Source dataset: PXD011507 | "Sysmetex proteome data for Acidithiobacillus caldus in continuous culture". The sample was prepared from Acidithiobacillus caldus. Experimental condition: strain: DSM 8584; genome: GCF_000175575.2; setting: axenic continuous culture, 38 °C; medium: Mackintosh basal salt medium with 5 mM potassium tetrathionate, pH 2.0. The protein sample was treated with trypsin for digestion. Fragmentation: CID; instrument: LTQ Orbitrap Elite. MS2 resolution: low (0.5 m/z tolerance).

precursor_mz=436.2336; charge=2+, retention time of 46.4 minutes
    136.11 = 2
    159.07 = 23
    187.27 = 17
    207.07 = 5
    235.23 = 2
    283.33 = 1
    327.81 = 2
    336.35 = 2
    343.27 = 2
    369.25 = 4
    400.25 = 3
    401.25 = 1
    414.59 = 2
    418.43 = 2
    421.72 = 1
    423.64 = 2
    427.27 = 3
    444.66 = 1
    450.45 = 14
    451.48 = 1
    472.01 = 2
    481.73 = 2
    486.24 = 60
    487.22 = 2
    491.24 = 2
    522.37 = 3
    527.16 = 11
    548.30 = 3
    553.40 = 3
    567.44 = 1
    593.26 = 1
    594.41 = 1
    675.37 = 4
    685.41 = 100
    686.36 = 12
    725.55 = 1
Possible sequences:
* SVYDFIK - 80%
Neutral mass: 870.453 Da
Peaks accounted for:
159.07,a2
187.27,b2
343.27,y5 2+
427.27,parent-H2O 2+
522.37,y4
685.41,y5
686.36,y5 isotope